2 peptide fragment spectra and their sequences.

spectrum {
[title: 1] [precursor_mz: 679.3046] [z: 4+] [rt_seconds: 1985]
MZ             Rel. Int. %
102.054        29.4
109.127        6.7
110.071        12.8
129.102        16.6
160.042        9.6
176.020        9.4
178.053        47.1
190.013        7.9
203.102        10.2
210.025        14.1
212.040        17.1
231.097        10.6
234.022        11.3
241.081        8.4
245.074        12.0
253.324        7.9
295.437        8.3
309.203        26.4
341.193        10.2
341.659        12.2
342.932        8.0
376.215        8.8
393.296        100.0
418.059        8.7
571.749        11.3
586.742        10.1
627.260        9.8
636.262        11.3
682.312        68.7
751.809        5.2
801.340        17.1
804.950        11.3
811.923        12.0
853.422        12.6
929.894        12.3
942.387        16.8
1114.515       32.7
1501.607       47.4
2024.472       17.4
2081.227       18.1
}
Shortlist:
1. AKAVLEEDEEVTEEAEMEPEDKGH, 90%
Organism: Homo sapiens
Explained peaks: imm(E) (102.054); imm(H) (110.071); y(3) (341.193); y(6)^2 (341.659); y(10)^2 (571.749); y(11)-H2O^2 (627.260); y(11)^2 (636.262); y(6) (682.312); y(16)^2 (929.894); y(8) (942.387); b(10) (1114.515); y(13) (1501.607)

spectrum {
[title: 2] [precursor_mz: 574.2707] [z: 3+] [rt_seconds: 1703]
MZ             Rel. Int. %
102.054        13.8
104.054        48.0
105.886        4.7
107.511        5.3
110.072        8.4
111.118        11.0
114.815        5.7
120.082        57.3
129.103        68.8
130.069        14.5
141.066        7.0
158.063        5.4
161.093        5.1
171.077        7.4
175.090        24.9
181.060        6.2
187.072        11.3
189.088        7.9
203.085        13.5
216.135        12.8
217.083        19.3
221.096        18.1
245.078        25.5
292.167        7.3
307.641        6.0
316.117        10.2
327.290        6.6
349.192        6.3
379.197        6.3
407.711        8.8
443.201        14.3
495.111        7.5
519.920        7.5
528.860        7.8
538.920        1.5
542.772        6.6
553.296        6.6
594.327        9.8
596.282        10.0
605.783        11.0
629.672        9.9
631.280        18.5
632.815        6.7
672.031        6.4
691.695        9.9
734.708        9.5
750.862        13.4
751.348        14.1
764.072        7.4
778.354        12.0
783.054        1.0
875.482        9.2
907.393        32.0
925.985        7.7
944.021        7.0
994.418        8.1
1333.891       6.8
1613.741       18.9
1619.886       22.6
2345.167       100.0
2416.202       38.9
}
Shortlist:
1. NRGDSTFESKSYKMA, 99%
Organism: Homo sapiens
Explained peaks: imm(E) (102.054); imm(M) (104.054); imm(F) (120.082); y(2)-H2O (203.085); y(2) (221.096); y(3) (349.192); int KSY (379.197); y(7)^2 (407.711); b(4) (443.201); b(6) (631.280); b(13)^2 (750.862); b(7) (778.354); b(8) (907.393); b(9) (994.418); b(14)-H2O (1613.741)

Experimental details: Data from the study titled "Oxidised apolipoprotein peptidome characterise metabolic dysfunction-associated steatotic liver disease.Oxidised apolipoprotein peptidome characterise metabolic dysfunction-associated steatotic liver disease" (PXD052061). The material is from Homo sapiens. Serum from patients with biopsy-confirmed metabolic dysfunction-associated steatotic liver disease (MASLD) and matched healthy controls was profiled by untargeted low molecular weight proteomics and peptidomics. The goal was to find circulating peptides, especially oxidised apolipoprotein fragments, that distinguish MASLD from controls and relate to disease stage and metabolic features. Conditions of this sample: material: serum. Protease: none. Acquisition was done on Q Exactive.